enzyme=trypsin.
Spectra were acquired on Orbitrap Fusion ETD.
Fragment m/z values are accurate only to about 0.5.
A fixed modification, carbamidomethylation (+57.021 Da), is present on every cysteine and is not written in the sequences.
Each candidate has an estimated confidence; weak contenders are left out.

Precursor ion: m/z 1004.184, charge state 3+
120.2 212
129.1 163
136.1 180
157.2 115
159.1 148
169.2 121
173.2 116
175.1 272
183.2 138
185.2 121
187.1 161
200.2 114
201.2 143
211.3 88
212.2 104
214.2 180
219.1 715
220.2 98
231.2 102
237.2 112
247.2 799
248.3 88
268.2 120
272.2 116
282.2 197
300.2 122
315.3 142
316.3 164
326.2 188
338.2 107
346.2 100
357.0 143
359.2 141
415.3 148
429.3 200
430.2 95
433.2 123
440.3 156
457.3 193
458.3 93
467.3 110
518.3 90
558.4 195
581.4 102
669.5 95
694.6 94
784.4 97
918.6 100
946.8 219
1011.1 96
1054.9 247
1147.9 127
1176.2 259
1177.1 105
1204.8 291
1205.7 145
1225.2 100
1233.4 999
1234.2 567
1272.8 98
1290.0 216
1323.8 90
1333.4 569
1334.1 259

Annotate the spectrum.
y1 +R 175.1 | y4 +PAN 457.3 | y5 +T 558.4 | y7 +LI 784.4 | y17^2 946.8 | y18^2 +E 1011.1 | y19^2 +S 1054.9 | y21^2 +SV 1147.9 | y22^2 +G 1176.2 | y23^2 +G 1204.8 | y24^2 +G 1233.4 | y25^2 +L 1290.0 | y26^2 +S 1333.4 | b2 +VF 247.2 | b3 +V 346.2 | b4 +S 433.2 | y1-H2O 157.2 | y2-NH3 272.2 | y4-NH3 440.3 | b4-H2O 415.3 | a2 219.1 | a5 518.3 | immonium F 120.2 | immonium Y 136.1

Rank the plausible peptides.
VFVSLGGGSVSEGGAIRDNYFNLITPANR
Assignment confidence: high
Could also be: none

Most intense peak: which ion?
You are looking at y24^2 at m/z 1233.4, which corresponds to the last 24 residues (GGGSVSEGGAIRDNYFNLITPANR), charge 2+.